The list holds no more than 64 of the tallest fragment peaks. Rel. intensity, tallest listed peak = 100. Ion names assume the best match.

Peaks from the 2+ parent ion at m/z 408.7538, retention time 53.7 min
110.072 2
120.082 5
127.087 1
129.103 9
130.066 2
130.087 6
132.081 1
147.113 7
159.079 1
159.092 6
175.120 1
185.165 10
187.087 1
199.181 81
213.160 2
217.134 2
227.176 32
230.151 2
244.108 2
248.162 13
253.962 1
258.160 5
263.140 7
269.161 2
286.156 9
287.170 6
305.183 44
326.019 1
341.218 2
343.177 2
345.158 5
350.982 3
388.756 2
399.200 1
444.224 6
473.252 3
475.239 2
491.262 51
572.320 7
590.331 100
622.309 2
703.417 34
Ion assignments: [(147.113, "y1 +K"), (248.162, "y2 +T"), (305.183, "y3 +G"), (491.262, "y4 +W"), (590.331, "y5 +V"), (703.417, "y6 +L"), (227.176, "b2 +LL"), (129.103, "y1-H2O"), (130.087, "y1-NH3"), (230.151, "y2-H2O"), (287.170, "y3-H2O"), (473.252, "y4-H2O"), (572.320, "y5-H2O"), (199.181, "a2"), (185.165, "LV-CO internal"), (213.160, "LV internal"), (244.108, "WG internal"), (258.160, "VW-CO internal"), (286.156, "VW internal"), (343.177, "VWG internal"), (345.158, "WGT internal"), (444.224, "VWGT internal"), (159.092, "imm(W)")]
Likeliest peptide: LLVWGTK - 99%
Chemical formula: C40H65N9O9 | Theoretical neutral mass: 815.4905 Da | Mass error: +3.1 ppm | Explained intensity: 92% | Bonds covered: 6 of 6 | Protein's organism: Homo sapiens

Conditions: organism=Homo sapiens. Protein digestion was performed with trypsin. Fragmentation by HCD.